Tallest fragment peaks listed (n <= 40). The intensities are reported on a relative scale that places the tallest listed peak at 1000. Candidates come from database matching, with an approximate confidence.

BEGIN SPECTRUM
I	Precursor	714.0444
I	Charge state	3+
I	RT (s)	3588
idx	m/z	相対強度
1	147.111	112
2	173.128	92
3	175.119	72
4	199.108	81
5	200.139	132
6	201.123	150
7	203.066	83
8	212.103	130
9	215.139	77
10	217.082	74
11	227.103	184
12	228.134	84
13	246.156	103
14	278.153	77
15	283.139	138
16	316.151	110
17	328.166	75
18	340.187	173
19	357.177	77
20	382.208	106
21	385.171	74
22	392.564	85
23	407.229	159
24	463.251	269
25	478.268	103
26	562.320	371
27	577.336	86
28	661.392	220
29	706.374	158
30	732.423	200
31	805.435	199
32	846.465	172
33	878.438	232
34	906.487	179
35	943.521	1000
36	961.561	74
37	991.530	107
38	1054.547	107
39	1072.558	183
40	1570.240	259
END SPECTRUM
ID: SDISPELVNIEPNAVVSASAK [confident, 99%]
Modifications: none
Formula: C92H154N24O34
Calculated mass: 2139.1059 Da
Intensity explained: 65%
Bond coverage: 10 of 20
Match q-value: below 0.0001
Precursor neutral mass: 2139.111 Da
Identified fragments: 147.111 = y1; 463.251 = y5; 562.320 = y6; 661.392 = y7; 732.423 = y8; 846.465 = y9; 943.521 = y10; 1072.558 = y11; 203.066 = b2; 316.151 = b3; 200.139 = y2-18; 201.123 = y2-17; 1054.547 = y11-18; 385.171 = b4-18; 199.108 = PE-28 internal; 212.103 = PN internal; 227.103 = PE internal; 228.134 = NI internal; 283.139 = PNA internal; 340.187 = PEL internal; 357.177 = NIE internal; 382.208 = PNAV internal
Likely interfering peptide: YGGDHIM[Oxidation]LSPFTVEVAPYK, charge 3, m/z 714.01; its peaks: 407.229 = y3; 478.268 = y4; 577.336 = y5; 706.374 = y6; 906.487 = y8

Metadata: Organism: Schistosoma mansoni. Recorded for this sample: material: esophageal fragment; time: adult, 45 days after mouse infection. Protease for the digest: trypsin.